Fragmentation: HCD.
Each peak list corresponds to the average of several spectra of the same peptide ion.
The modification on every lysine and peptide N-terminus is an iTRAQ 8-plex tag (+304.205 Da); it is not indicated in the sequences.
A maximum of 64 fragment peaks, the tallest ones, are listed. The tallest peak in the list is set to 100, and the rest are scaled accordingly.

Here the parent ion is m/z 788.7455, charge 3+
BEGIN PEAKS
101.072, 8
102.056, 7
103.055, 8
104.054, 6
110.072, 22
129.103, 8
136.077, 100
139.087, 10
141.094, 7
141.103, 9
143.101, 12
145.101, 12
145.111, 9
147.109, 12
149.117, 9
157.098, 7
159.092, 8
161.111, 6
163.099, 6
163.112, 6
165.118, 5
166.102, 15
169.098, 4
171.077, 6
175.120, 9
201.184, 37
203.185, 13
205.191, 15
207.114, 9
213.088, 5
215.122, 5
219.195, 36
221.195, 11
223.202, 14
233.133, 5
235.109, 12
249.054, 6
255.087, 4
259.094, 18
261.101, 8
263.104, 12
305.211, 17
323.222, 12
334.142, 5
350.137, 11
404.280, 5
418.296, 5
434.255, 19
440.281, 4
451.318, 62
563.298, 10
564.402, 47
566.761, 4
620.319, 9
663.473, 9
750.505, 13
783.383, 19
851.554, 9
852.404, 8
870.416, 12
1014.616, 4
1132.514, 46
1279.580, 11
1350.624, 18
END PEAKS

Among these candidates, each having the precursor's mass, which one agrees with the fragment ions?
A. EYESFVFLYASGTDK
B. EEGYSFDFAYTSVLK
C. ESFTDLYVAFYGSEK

EEGYSFDFAYTSVLK, listed as B. b and y ions matched: 2 for A, 14 for B and 2 for C.

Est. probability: 0.99
Fragment assignments: 102.056: Imm-E, 136.077: Imm-Y, 207.114: SF-CO internal, 235.109: SF internal, 263.104: FD internal, 305.211: cleaved tag, 334.142: DFA internal, 350.137: EGY internal, 434.255: b1, 451.318: y1, 563.298: b2, 564.402: y2, 620.319: b3, 663.473: y3, 750.505: y4, 783.383: b4, 851.554: y5, 852.404: b5-H2O, 870.416: b5, 1014.616: y6, 1132.514: b7, 1279.580: b8, 1350.624: b9